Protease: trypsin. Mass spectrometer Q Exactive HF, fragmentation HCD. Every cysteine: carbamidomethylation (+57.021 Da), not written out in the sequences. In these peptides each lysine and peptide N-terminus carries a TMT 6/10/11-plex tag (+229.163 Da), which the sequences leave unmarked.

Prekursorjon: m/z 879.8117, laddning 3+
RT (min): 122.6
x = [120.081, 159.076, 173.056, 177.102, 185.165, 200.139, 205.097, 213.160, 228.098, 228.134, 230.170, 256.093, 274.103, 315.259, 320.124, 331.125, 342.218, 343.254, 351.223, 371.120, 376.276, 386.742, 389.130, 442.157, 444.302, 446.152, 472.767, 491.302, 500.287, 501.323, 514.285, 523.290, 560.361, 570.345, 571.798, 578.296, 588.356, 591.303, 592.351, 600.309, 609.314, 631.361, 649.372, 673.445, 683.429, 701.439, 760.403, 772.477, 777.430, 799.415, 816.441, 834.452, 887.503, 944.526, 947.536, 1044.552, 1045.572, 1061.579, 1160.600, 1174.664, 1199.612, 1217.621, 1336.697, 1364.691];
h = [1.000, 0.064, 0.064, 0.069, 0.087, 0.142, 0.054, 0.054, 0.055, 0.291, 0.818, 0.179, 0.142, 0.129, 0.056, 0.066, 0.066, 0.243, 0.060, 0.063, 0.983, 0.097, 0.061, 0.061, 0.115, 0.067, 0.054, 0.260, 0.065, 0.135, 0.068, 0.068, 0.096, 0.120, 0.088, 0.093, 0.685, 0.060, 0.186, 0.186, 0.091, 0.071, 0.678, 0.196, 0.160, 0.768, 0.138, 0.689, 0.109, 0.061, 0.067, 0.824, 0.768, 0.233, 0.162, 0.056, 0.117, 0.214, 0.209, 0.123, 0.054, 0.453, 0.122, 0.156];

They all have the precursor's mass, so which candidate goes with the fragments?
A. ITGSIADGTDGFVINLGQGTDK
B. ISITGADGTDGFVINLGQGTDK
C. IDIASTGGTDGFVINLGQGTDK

ITGSIADGTDGFVINLGQGTDK, candidate A.

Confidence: very high
Peaks accounted for: {"120.081": "Imm-F", "159.076": "int(TG)", "173.056": "int(DG)", "177.102": "int(GF-CO)", "185.165": "int(VI-CO)", "200.139": "int(IN-CO)", "205.097": "int(GF)", "213.160": "int(VI)", "228.134": "int(IN)", "230.170": "tag ion", "256.093": "int(DGT-H2O)", "274.103": "int(DGT)", "315.259": "a1", "320.124": "int(DGF)", "331.125": "int(GTDG)", "343.254": "b1", "376.276": "y1", "389.130": "int(DGTD)", "444.302": "b2", "491.302": "y2", "501.323": "b3", "560.361": "a4", "570.345": "b4-H2O", "588.356": "b4", "592.351": "y3", "631.361": "y4-H2O", "649.372": "y4", "673.445": "a5", "683.429": "b5-H2O", "701.439": "b5", "760.403": "y5-NH3", "772.477": "b6", "777.430": "y5", "816.441": "y6-H2O", "834.452": "y6", "887.503": "b7", "944.526": "b8", "947.536": "y7", "1044.552": "y8-NH3", "1045.572": "b9", "1061.579": "y8", "1160.600": "b10", "1174.664": "y9", "1199.612": "b11-H2O", "1217.621": "b11", "1336.697": "a12", "1364.691": "b12"}